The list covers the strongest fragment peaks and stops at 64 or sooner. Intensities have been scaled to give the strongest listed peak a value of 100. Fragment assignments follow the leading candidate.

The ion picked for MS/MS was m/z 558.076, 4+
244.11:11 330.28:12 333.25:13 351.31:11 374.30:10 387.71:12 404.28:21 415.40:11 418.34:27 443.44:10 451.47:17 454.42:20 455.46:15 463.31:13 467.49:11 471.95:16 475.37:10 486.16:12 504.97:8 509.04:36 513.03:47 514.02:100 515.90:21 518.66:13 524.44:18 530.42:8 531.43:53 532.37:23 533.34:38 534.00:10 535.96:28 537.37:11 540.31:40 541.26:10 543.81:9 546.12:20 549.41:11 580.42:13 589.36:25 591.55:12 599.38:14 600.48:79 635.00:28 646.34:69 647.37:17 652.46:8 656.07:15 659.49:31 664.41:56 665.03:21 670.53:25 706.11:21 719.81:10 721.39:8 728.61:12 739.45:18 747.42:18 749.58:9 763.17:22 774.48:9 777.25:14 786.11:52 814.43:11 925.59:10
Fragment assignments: [(600.48, "y7^2+"), (664.41, "y8^2+"), (531.43, "b2"), (786.11, "y10^2+"), (659.49, "b3"), (535.96, "y6^2+"), (418.34, "b1"), (532.37, "b2 iso1"), (515.90, "b6^2+"), (451.47, "y1"), (580.42, "b7^2+"), (728.61, "y9^2+"), (774.48, "b4")]
ID: [TMTpro]-LIQDQQEQIQHLK[TMTpro] 0.99
Modifications: a TMTpro tag on the N-terminus and a TMTpro tag on K13 | Elemental formula: C86[13C]14H167N23[15N]4O29 | Monoisotopic mass: 2228.2774 Da | Explained intensity: 30% | Organism: Homo sapiens | Neutral mass: 2228.275 Da | Order not shown by the fragments: Q8-L12

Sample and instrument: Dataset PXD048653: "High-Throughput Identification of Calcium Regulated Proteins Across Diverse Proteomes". Derived from Homo sapiens. Sample details: strain: HEK293T; material: cell lysate, soluble fraction after heating; treatment: thermal gradient 42-62 °C (PISA); fraction: 3. Digestion was done with trypsin. The spectra come from Orbitrap Eclipse, and fragmentation was by CID. Expect fragment mass errors of up to 0.5 m/z.